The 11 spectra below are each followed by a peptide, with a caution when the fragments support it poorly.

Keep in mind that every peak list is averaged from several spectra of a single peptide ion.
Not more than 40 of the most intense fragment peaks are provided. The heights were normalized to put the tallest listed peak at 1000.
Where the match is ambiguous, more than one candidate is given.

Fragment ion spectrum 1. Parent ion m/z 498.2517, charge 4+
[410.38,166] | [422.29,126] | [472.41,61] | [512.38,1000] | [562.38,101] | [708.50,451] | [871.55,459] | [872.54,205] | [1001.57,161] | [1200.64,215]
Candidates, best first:
  RVIYPPAEEYM(+15.99)IHAER [about even, 60%]
  anything else [about even, 40%]
Explained peaks: 422.29 [y10^3]; 512.38 [y4]; 708.50 [b6-H2O]; 1200.64 [b10-H2O]

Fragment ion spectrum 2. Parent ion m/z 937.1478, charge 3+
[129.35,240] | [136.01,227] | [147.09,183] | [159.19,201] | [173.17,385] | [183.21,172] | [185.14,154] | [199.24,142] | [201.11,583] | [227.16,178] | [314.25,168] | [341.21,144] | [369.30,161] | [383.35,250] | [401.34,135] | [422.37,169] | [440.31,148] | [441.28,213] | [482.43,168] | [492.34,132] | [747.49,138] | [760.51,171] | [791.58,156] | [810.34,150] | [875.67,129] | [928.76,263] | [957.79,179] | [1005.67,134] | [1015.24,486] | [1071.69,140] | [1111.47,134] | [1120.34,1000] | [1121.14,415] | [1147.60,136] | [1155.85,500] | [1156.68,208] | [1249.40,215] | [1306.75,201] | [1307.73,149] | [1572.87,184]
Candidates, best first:
  SLLSVAPLN(+0.98)DILHEGSAANDAVETMIK [more likely than not, 80%]
  SLLSVAPLNDILHEGSAAN(+0.98)DAVETMIK [less likely, 20%]
Explained peaks for the leading candidate: 147.09 [y1]; 173.17 [a2]; 183.21 [b2-H2O]; 201.11 [b2]; 314.25 [b3]; 383.35 [b4-H2O]; 401.34 [b4]; 482.43 [b5-H2O]; 492.34 [y4]; 747.49 [y21^3]; 791.58 [y7]; 957.79 [y18^2]; 1015.24 [y19^2]; 1071.69 [y20^2]; 1120.34 [y21^2]; 1155.85 [y22^2]; 1306.75 [y13]; 1307.73 [y13 isotope]; 1572.87 [y15]

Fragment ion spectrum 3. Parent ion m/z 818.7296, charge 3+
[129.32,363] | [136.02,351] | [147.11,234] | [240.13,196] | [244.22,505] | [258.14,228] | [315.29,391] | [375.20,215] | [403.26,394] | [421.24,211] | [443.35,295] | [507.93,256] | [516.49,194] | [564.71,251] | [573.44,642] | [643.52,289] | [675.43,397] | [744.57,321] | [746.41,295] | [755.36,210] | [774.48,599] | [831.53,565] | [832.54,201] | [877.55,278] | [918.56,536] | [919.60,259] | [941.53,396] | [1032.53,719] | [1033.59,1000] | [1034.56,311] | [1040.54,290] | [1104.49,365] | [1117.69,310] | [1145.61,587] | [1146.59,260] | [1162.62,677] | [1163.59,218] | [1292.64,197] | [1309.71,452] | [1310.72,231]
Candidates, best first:
  SRESTNVGSNLFEDSSTSIQAPK [almost certain, 99%]
Explained peaks: 147.11 [y1]; 244.22 [y2 or b2]; 315.29 [y3]; 443.35 [y4]; 507.93 [b10-H2O^2]; 573.44 [b11^2]; 643.52 [y6]; 675.43 [b6]; 744.57 [y7]; 746.41 [a7]; 774.48 [b7]; 831.53 [y8]; 832.54 [y8 isotope]; 918.56 [y9]; 919.60 [y9 isotope]; 1032.53 [b10]; 1033.59 [y10]; 1034.56 [y10 isotope]; 1145.61 [b11]; 1146.59 [b11 isotope]; 1162.62 [y11]; 1163.59 [y11 isotope]; 1292.64 [b12 or y12-NH3]; 1309.71 [y12]; 1310.72 [y12 isotope]

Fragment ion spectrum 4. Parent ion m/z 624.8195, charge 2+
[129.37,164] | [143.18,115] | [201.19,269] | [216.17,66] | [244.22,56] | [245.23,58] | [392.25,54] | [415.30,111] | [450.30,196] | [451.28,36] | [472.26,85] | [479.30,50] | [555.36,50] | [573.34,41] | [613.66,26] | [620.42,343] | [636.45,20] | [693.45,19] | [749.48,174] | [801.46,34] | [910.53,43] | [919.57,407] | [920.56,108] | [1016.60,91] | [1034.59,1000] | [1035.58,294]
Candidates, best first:
  TLDIGEGLDTSK [highly likely, 90%]
Explained peaks: 216.17 [y2-H2O]; 415.30 [a4]; 450.30 [y4]; 451.28 [y4 isotope]; 472.26 [a5]; 620.42 [y6]; 749.48 [y7]; 919.57 [y9]; 920.56 [y9 isotope]; 1016.60 [y10-H2O]; 1034.59 [y10]; 1035.58 [y10 isotope]

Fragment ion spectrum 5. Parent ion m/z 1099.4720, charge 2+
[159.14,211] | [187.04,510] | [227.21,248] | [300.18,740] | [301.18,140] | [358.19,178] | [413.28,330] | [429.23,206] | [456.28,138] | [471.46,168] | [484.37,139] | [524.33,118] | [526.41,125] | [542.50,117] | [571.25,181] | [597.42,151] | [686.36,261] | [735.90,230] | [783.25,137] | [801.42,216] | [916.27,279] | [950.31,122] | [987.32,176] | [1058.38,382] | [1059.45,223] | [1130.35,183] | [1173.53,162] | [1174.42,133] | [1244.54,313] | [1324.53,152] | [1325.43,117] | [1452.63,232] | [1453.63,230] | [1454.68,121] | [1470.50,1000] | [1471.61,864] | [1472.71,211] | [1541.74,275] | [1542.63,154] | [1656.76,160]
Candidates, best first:
  SVIIEDAPEADAADDDDDGHK [almost certain, 99%]
Explained peaks: 159.14 [a2]; 187.04 [b2]; 300.18 [b3]; 413.28 [b4]; 456.28 [y4]; 524.33 [b5-H2O]; 542.50 [b5]; 571.25 [y5]; 686.36 [y6]; 735.90 [y14^2]; 783.25 [y7-H2O]; 801.42 [y7]; 916.27 [y8]; 950.31 [y18^2]; 987.32 [y9]; 1058.38 [y10]; 1059.45 [y10 isotope]; 1173.53 [y11]; 1174.42 [y11 isotope]; 1244.54 [y12]; 1452.63 [y14-H2O]; 1453.63 [y14-H2O isotope]; 1470.50 [y14]; 1471.61 [y14 isotope]; 1541.74 [y15]; 1542.63 [y15 isotope]; 1656.76 [y16]

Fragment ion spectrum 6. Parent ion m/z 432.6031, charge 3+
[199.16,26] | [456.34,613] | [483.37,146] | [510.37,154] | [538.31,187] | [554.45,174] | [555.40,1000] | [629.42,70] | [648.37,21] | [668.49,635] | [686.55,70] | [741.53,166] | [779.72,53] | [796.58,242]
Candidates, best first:
  RLWVLKPDLR [highly likely, 90%]
Explained peaks: 456.34 [b3]; 483.37 [y4-NH3]; 538.31 [b4-NH3]; 555.40 [b4]; 668.49 [b5]; 741.53 [y6]; 796.58 [b6]

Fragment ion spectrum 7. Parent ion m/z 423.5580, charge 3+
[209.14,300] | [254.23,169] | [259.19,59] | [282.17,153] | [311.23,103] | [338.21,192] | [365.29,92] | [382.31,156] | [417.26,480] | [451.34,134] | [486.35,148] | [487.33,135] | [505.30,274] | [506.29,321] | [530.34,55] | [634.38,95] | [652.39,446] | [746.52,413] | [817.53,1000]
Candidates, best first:
  SNLHAEISELR [highly likely, 90%]
Explained peaks: 209.14 [y3^2]; 417.26 [y3]; 486.35 [y4-H2O]; 505.30 [b5-H2O]; 634.38 [b6-H2O]; 652.39 [b6]; 746.52 [y6]; 817.53 [y7]

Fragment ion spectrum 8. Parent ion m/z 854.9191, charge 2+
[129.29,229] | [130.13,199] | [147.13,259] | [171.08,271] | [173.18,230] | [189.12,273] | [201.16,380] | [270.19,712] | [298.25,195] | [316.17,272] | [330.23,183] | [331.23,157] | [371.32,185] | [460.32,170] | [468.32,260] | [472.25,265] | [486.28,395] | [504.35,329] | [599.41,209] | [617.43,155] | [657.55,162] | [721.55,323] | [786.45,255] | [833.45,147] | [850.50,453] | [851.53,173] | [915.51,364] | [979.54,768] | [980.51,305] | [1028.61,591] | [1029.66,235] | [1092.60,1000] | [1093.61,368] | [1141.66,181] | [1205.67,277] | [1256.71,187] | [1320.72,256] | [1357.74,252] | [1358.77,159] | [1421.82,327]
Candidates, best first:
  STVTDILEENM(+15.99)EAIK [almost certain, 99%]
Explained peaks: 147.13 [y1]; 171.08 [b2-H2O]; 189.12 [b2]; 270.19 [b3-H2O]; 371.32 [b4-H2O]; 460.32 [y4]; 486.28 [b5-H2O]; 504.35 [b5]; 599.41 [b6-H2O]; 617.43 [b6]; 721.55 [y6]; 833.45 [y7-NH3]; 850.50 [y7]; 851.53 [y7 isotope]; 979.54 [y8]; 980.51 [y8 isotope]; 1092.60 [y9]; 1093.61 [y9 isotope]; 1205.67 [y10]; 1320.72 [y11]; 1421.82 [y12]

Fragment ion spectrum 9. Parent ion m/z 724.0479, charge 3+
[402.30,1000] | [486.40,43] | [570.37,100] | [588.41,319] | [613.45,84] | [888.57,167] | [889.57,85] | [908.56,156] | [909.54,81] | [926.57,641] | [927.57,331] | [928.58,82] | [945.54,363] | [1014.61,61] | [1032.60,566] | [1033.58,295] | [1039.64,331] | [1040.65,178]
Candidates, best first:
  TTHTPAFLGLVSGGSGVWPASK [highly likely, 90%]
Explained peaks: 402.30 [y4]; 588.41 [y5]; 613.45 [b12^2]; 888.57 [y9]; 889.57 [y9 isotope]; 908.56 [b9-H2O]; 909.54 [b9-H2O isotope]; 926.57 [b9]; 927.57 [b9 isotope]; 945.54 [y10]; 1014.61 [y11-H2O]; 1032.60 [y11]; 1033.58 [y11 isotope]; 1039.64 [b10]; 1040.65 [b10 isotope]

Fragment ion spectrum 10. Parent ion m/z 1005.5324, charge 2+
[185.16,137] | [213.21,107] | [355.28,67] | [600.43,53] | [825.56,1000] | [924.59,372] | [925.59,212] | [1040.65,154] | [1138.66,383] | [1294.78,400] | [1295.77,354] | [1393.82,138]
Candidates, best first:
  VIMGSEVGVVDVPPEDVLR [highly likely, 90%]
Explained peaks: 185.16 [a2]; 213.21 [b2]; 600.43 [b6-NH3]; 825.56 [y7]; 924.59 [y8]; 925.59 [y8 isotope]; 1138.66 [y10]; 1294.78 [y12]; 1295.77 [y12 isotope]; 1393.82 [y13]

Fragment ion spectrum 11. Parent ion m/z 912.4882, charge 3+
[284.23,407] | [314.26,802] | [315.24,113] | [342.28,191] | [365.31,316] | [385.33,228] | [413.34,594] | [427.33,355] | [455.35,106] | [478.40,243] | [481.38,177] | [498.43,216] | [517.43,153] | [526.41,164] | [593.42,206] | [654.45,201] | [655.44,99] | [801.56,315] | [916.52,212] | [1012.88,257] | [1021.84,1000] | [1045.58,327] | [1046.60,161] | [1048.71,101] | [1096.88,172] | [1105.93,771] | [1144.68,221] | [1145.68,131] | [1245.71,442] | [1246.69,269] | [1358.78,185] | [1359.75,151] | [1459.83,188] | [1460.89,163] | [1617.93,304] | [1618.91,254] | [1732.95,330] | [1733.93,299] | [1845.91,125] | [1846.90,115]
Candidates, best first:
  VLAELPAPVLN(+0.98)GTTLTVEDFHQELK [almost certain, 98%]
Explained peaks: 284.23 [b3]; 385.33 [a4]; 413.34 [b4]; 498.43 [a5]; 517.43 [y4]; 526.41 [b5]; 654.45 [y5]; 655.44 [y5 isotope]; 801.56 [y6]; 916.52 [y7]; 1021.84 [y18^2]; 1045.58 [y8]; 1046.60 [y8 isotope]; 1096.88 [y20-H2O^2]; 1105.93 [y20^2]; 1144.68 [y9]; 1145.68 [y9 isotope]; 1245.71 [y10]; 1246.69 [y10 isotope]; 1358.78 [y11]; 1359.75 [y11 isotope]; 1459.83 [y12]; 1460.89 [y12 isotope]; 1617.93 [y14]; 1618.91 [y14 isotope]; 1732.95 [y15]; 1733.93 [y15 isotope]; 1845.91 [y16]; 1846.90 [y16 isotope]

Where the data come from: Source organism: Zea mays. The data were collected using HCD fragmentation. MS2 resolution: low (0.5 m/z tolerance).